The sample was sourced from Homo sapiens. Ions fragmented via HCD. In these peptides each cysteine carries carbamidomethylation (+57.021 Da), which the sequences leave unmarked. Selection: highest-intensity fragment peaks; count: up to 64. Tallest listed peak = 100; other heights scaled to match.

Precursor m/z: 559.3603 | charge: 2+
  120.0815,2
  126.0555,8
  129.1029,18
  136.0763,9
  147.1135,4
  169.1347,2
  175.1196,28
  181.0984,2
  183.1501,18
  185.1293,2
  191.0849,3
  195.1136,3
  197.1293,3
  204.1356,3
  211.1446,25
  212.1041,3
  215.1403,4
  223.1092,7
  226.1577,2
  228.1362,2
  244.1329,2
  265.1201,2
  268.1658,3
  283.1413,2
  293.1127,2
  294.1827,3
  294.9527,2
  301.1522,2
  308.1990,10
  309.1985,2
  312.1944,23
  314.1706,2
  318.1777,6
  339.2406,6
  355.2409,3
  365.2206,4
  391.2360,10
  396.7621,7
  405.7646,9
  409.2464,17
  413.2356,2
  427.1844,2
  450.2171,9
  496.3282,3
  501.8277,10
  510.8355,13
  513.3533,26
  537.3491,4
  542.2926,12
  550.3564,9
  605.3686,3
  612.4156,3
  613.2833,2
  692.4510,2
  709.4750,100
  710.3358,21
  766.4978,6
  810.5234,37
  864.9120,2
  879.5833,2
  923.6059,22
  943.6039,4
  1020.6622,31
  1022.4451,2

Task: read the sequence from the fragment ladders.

The precursor appears at m/z 559.3603 with charge 2+; its neutral mass is 1116.706 Da.

y ions, from the C-terminus, starting at water plus a proton (19.018):
y1 175.1196: +156.1018 = R
y(n) 513.3533: +338.2337 = an open gap
y(n) 612.4156: +99.0623 = V
y(n) 709.4750: +97.0594 = P
y(n) 810.5234: +101.0484 = T
y(n) 923.6059: +113.0825 = L/I
y(n) 1020.6622: +97.0563 = P
Gap from the last y ion to MH+: 97.05 = P

b ions: N-terminus first, starting mass one proton (1.007):
b2 195.1136: +194.1063 = tentatively P + P
b3 308.1990: +113.0854 = L/I
b4 409.2464: +101.0474 = T
b6 605.3686: +196.1222 = a gap that fits P + V (order open)
b(n) 943.6039: +338.2353 = an open gap
From the final b ion to the full peptide (MH+, water subtracted): 156.10 = R

Together the steps give PPLTPV[gap 338.2353]R, with each open stretch written as its mass. L = Leu or Ile.

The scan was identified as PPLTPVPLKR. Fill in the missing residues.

PLK accounts for the 338.2353 gap (calc. 338.232).
Total: 1116.702 Da calculated, 1116.706 Da from the precursor.

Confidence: confident
Assigned peaks: {"175.1196": "y1", "513.3533": "y4", "612.4156": "y5", "709.4750": "y6", "355.2409": "y6^2", "810.5234": "y7", "405.7646": "y7^2", "923.6059": "y8", "1020.6622": "y9", "510.8355": "y9^2", "195.1136": "b2", "308.1990": "b3", "409.2464": "b4", "605.3686": "b6", "943.6039": "b9", "496.3282": "y4-NH3", "692.4510": "y6-NH3", "396.7621": "y7-H2O^2", "501.8277": "y9-H2O^2", "391.2360": "b4-H2O", "550.3564": "parent-H2O^2", "169.1347": "int(PV-CO)", "183.1501": "int(PL-CO)", "197.1293": "int(PV)", "211.1446": "int(PL)", "215.1403": "int(LT)", "294.1827": "int(PVP)", "312.1944": "int(PLT)", "339.2406": "int(PLK)"}